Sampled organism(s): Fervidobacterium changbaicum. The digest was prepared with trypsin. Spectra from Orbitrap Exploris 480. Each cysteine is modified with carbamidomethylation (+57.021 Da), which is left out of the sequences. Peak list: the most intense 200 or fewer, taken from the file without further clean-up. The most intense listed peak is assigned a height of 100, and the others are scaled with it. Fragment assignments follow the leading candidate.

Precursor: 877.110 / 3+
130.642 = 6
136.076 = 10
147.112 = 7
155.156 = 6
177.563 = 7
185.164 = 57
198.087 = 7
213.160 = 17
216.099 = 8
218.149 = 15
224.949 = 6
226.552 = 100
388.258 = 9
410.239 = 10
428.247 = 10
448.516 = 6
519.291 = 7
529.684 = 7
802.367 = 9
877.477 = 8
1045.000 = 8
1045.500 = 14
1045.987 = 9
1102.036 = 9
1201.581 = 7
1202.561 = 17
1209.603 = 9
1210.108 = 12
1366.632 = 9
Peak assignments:
- 147.112: y1 +K
- 218.149: y2 +A
- 388.258: y4 +AV
- 519.291: y5 +M
- 1202.561: y12
- 802.367: y15²⁺ +HTY
- 1045.000: y20²⁺
- 213.160: b2 +LV
- 428.247: b4 +NT
- 410.239: b4-H2O
- 185.164: a2
- 198.087: internal-NT-H2O
- 216.099: internal-NT
- 136.076: imm. Y
- 1045.500: y20²⁺ M+1
Match: LVNTLGLDLSHTYGGGFMYAMAVAK
Assignment confidence: probable
Also possible: -
Elemental formula: C119H185N29O34S2 | Bond coverage: 9 of 24 | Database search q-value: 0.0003 | Observed mass: 2628.308 Da | Stretches of unproven order: L1-V2, N3-T4, G6-S10, H11-Y13, G14-A20, A22-V23